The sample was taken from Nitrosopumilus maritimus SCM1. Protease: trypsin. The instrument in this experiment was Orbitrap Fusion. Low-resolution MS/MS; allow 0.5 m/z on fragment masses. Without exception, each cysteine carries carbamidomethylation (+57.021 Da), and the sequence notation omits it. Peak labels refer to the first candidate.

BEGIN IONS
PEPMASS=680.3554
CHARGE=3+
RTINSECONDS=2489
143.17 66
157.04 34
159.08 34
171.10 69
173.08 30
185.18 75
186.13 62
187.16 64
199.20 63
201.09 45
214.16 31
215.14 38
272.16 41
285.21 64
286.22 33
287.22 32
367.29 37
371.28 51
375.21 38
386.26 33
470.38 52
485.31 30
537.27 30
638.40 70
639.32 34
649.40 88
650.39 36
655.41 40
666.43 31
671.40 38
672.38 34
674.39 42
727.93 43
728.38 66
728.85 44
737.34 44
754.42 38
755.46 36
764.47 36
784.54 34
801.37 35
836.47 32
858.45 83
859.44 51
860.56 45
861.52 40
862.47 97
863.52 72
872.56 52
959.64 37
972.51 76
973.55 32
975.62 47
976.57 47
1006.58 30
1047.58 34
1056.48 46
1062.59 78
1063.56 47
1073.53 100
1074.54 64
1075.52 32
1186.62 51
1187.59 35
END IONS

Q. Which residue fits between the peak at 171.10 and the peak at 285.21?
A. Here the gap is 114.11, a match for asparagine (N) with its residue mass of 114.04.

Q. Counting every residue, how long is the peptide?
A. Number of residues: 19.

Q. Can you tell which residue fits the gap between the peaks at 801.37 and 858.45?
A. Spacing 57.08 -> glycine (G), residue mass 57.02.

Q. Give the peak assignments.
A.
* 1073.53 = y9
* 858.45 = y7
* 972.51 = y8
* 638.40 = y5
* 171.10 = b2
* 143.17 = a2
* 285.21 = b3
* 1074.54 = y9 M+1
* 1186.62 = y10
* 859.44 = y7 M+1
* 674.39 = p-H2O³⁺
* 655.41 = b7
* 754.42 = b8
* 801.37 = y6
* 1187.59 = y10 M+1
* 639.32 = y5 M+1
* 973.55 = y8 M+1
* 537.27 = y4

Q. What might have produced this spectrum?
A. AVNVGDVVVITNGYTNEFK
Match probability: 0.99

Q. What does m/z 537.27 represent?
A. The peak at m/z 537.27 is y4: the last 4 residues (NEFK), charge 1+.

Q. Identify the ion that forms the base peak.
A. m/z 1073.53, ion y9, the last 9 residues (TNGYTNEFK), charge 1+.

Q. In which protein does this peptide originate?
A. Nucleic acid binding OB-fold tRNA/helicase-type (Nmar_0505, A9A1Y8), residues 68 to 86.